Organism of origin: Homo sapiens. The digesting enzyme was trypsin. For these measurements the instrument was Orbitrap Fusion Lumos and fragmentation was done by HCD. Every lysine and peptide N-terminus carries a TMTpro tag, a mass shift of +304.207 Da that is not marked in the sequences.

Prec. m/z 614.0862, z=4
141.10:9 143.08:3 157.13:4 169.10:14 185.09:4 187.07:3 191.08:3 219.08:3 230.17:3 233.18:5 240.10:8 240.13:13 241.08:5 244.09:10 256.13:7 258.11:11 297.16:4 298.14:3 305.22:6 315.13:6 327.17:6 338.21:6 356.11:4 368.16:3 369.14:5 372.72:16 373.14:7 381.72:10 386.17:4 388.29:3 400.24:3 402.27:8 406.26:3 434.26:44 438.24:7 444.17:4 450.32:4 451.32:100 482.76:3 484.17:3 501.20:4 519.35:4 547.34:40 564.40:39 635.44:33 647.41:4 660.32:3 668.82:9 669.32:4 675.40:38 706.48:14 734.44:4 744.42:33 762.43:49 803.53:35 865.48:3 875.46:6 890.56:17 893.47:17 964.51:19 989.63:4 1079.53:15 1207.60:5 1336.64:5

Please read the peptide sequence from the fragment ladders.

Precursor record: m/z 614.0862 | charge 4+ | neutral mass 2452.316 Da.

y fragments, read from the C-terminus, starting with one water and one proton (19.018):
y1 451.32: +432.30 = K(+304.21)
y2 564.40: +113.08 = L/I
y3 635.44: +71.04 = A
y4 706.48: +71.04 = A
y5 803.53: +97.05 = P
y6 890.56: +87.03 = S
y7 989.63: +99.07 = V
Delta mass, final y ion to intact peptide (MH+): 1463.69 = unidentified residues

b ladder as read from the N-terminus, with a proton (1.007) as the base:
b1 434.26: +433.25 = E with the terminal +304.21
b2 547.34: +113.08 = L/I
b3 675.40: +128.06 = Q
b4 762.43: +87.03 = S
b5 893.47: +131.04 = M
b6 964.51: +71.04 = A
b7 1079.53: +115.02 = D
b8 1207.60: +128.07 = Q
b9 1336.64: +129.04 = E

Across the two ladders, b 1336.64 to the complement of y 989.63: 128.06 = Q

The matched peptide is ELQSMADQEQVSPAAIK, calculated mass 2452.313 Da. Note that the steps do not separate L from I.

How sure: 0.99
Fragment assignments: 141.10: int. PA-CO | 143.08: int. AA | 169.10: int. PA | 185.09: int. SP | 187.07: int. AD | 191.08: int. SM-CO | 219.08: int. SM | 240.10: int. QE-H2O | 240.13: int. PAA | 244.09: int. DQ | 256.13: int. SPA | 258.11: int. QE | 305.22: tag ion | 315.13: int. ADQ | 327.17: int. SPAA | 368.16: int. QEQ-H2O | 373.14: int. DQE | 386.17: int. QEQ | 402.27: y5(2+) | 406.26: a1 | 434.26: b1 | 444.17: int. ADQE | 451.32: y1 | 501.20: int. DQEQ | 519.35: a2 | 547.34: b2 | 564.40: y2 | 635.44: y3 | 647.41: a3 | 675.40: b3 | 706.48: y4 | 734.44: a4 | 744.42: b4-H2O | 762.43: b4 | 803.53: y5 | 865.48: a5 | 875.46: b5-H2O | 890.56: y6 | 893.47: b5 | 964.51: b6 | 989.63: y7 | 1079.53: b7 | 1207.60: b8 | 1336.64: b9